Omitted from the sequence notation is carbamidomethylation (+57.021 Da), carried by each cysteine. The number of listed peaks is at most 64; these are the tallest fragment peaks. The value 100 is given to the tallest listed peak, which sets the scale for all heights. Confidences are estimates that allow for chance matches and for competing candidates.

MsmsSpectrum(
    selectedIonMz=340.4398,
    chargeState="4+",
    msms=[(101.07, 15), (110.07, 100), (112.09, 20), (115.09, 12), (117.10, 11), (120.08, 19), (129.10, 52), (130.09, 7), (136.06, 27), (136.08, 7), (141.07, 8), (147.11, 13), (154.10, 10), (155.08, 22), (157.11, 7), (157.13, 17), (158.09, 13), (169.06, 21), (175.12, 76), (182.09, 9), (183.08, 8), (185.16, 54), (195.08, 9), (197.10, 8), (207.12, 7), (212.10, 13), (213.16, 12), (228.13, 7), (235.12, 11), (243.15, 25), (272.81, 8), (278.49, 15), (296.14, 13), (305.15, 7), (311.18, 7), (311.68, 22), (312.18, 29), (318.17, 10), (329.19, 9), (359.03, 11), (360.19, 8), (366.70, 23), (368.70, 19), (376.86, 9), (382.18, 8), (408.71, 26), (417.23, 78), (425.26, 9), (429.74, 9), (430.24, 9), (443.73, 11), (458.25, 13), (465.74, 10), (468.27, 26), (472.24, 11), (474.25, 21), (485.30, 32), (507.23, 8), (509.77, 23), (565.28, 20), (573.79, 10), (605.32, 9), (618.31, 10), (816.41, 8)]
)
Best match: IVQANPNHPGRR
Probability correct: 0.99
Other contenders: n/a
Calculated mass: 1357.7327 Da | Explained intensity: 61% | Backbone bonds with an ion: 9 of 11 | Protein's organism: Neurospora crassa | Observed mass: 1357.730 Da | Residues whose order the peaks leave open: I1-V2, G10-R11
Identified fragments: Q immonium at 101.07, H immonium at 110.07, R-NH3 immonium at 112.09, y3 3+ at 130.09, PG internal at 155.08, y1-H2O at 157.11, y1-NH3 at 158.09, y1 at 175.12, a2 at 185.16, NP internal at 212.10, b2 at 213.16, VQ internal at 228.13, HP internal at 235.12, y4 2+ at 243.15, y7 3+ at 278.49, PGR internal at 311.18, y5 2+ at 311.68, y6-NH3 2+ at 360.19, y6 2+ at 368.70, y7-NH3 2+ at 408.71, y7 2+ at 417.23, y8-NH3 2+ at 465.74, y4-NH3 at 468.27, y8 2+ at 474.25, y4 at 485.30, y9 2+ at 509.77, y10-NH3 2+ at 565.28, y10 2+ at 573.79, y5-NH3 at 605.32

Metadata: Sample source (organism): Neurospora crassa. Conditions of this sample: strain: FGSC 2489; genotype: wild type; medium: Vogel's salts, pre-grown on 2% sucrose; treatment: glucomannodextrins; dose: 2 mM; time: 2 minute. Proteins were proteolysed with trypsin. Acquired on Q Exactive.